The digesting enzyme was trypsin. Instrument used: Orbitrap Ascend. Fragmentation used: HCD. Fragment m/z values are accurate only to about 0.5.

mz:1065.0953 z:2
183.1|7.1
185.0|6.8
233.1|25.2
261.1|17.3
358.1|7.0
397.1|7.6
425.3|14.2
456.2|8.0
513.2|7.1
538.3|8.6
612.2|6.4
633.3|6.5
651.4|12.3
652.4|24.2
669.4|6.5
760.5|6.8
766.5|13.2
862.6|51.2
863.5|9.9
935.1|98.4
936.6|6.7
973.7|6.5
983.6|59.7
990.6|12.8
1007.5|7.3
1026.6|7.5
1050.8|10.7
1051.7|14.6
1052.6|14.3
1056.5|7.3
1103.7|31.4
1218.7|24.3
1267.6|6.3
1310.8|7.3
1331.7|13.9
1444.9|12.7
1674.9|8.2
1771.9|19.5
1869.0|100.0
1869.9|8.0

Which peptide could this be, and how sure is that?
YPPPTELLDLQPLPVSALR[Label:13C(6)15N(4)]
Probability: 99%
Also possible: none

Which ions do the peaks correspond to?
1869.0,y17
935.1,y17^2
983.6,y18^2
862.6,y8
1103.7,y10
233.1,a2
1218.7,y11
652.4,y6
1771.9,y16
261.1,b2
1331.7,y12
990.6,y9
1444.9,y13
863.5,y8 M+1
538.3,b5-18 or y5-17
1674.9,y15
1869.9,y17 M+1
456.2,y4
1026.6,b9
358.1,b3
185.0,y1
973.7,y9-17
1267.6,b11

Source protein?
U5 small nuclear ribonucleoprotein 200 kDa helicase (SNRNP200, O75643), residues 1295 to 1313.

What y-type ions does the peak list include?
y1, y4, y6, y8, y9, y10, y11, y12, y13, y15, y16, y17 and y18.